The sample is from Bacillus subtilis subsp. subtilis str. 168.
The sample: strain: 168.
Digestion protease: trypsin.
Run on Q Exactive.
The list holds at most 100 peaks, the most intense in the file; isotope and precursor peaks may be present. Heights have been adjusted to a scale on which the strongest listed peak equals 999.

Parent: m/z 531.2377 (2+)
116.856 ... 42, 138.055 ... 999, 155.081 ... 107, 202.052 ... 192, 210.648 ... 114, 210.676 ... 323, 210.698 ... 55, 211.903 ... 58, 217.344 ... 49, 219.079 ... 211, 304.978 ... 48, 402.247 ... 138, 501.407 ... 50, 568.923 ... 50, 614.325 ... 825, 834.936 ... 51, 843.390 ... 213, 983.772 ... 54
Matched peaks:
402.247,y3
614.325,y5
843.390,y7
219.079,b2
155.081,b2-CH4SO
Best candidate: AM(+15.99)NDPDINR
Conf.: highly likely
Next best: none close
Mods: oxidation on M2 | Chemical formula: C41H68N14O17S | Bond coverage: 3 of 8 | Taxon: Bacillus subtilis | Observed mass: 1060.461 Da | Stretches of unproven order: A1-M2, N3-D4, P5-D6, I7-R9